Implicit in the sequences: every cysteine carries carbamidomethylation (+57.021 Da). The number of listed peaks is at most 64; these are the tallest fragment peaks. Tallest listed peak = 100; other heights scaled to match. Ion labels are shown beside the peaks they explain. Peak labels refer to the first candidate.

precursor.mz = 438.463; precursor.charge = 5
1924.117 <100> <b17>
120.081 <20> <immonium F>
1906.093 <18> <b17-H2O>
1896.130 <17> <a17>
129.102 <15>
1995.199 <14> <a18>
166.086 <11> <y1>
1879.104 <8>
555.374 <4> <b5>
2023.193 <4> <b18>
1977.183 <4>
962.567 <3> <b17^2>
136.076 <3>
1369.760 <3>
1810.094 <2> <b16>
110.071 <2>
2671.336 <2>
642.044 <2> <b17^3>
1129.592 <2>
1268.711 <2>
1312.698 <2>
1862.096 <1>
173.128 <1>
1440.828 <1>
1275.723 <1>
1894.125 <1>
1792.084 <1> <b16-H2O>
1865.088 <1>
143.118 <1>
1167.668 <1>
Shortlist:
1. RAKAKTTKKRPQRATSNVF	0.60

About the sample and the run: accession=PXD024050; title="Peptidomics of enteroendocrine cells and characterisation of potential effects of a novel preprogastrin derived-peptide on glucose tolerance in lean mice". This one is from Mus musculus. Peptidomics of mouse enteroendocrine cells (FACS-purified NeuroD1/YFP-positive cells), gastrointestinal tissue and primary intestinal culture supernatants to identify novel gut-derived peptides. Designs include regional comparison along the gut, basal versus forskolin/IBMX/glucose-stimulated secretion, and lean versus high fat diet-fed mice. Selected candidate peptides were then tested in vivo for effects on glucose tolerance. Measurement was carried out with no protease digestion. Instrument used: Q Exactive.